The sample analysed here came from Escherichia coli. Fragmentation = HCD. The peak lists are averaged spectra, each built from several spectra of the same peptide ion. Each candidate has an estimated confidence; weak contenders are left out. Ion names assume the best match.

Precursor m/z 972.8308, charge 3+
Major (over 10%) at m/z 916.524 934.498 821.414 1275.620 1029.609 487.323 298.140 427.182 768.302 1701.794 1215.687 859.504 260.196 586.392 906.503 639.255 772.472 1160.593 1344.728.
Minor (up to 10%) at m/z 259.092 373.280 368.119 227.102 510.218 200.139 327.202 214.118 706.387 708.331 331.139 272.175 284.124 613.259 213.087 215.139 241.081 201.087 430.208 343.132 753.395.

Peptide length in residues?
The peptide is 25 residues long.

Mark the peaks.
200.139 is a2, 201.087 is internal AE, 213.087 is internal DP, 214.118 is internal VN, 227.102 is internal PE, 241.081 is internal EE-H2O, 259.092 is internal EE, 260.196 is y2, 284.124 is internal DPA, 298.140 is internal PAE, 327.202 is internal VNL, 331.139 is internal GSW, 368.119 is internal DHD, 373.280 is y3, 427.182 is internal PAEE, 430.208 is internal GSWV, 487.323 is y4, 510.218 is internal PEDPA, 586.392 is y5, 613.259 is internal PAEEW, 639.255 is internal PEDPAE, 706.387 is b6, 772.472 is y6, 821.414 is b7, 859.504 is y7, 906.503 is a8, 916.524 is y8, 934.498 is b8, 1029.609 is y9, 1160.593 is b10, 1215.687 is y10, 1275.620 is b11, 1344.728 is y11, 1701.794 is b15

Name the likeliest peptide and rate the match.
INILDHDIPEDPAEEWLGSWVNLLK [very strong]

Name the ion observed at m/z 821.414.
m/z 821.414 is labelled b7, which refers to the first 7 residues (INILDHD), charge 1+.

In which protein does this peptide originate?
Protein MioC (mioC, P03817), residues 123 to 147.

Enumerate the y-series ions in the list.
y2, y3, y4, y5, y6, y7, y8, y9, y10 and y11.